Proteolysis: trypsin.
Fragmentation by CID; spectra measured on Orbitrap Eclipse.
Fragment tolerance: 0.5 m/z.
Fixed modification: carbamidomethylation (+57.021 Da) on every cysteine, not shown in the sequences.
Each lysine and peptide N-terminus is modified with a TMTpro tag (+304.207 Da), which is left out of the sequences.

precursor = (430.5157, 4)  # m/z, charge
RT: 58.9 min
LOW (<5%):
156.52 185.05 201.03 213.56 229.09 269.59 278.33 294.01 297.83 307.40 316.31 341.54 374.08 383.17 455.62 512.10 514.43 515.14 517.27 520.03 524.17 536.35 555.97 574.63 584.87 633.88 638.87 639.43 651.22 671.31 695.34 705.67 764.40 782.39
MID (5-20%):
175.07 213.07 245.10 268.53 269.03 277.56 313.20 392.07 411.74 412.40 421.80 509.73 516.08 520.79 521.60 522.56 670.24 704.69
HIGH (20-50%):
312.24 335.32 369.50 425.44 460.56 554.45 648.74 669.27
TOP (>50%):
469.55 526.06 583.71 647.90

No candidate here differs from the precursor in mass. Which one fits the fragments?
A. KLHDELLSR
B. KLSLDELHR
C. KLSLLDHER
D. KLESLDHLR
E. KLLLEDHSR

KLSLDELHR, option B. Compare the matched b and y ions: 6 for A, 19 for B, 13 for C, 6 for D and 5 for E.

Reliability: 99%
Interpreted peaks: 175.07 is y1 | 312.24 is y2 | 335.32 is y5^2+ | 369.50 is b1^2+ | 392.07 is y6^2+ | 425.44 is y3 | 469.55 is b3^2+ | 516.08 is b8^3+ | 526.06 is b4^2+ | 554.45 is y4 | 583.71 is b5^2+ | 647.90 is b6^2+ | 669.27 is y5 | 670.24 is y5 M+1 | 704.69 is b7^2+ | 782.39 is y6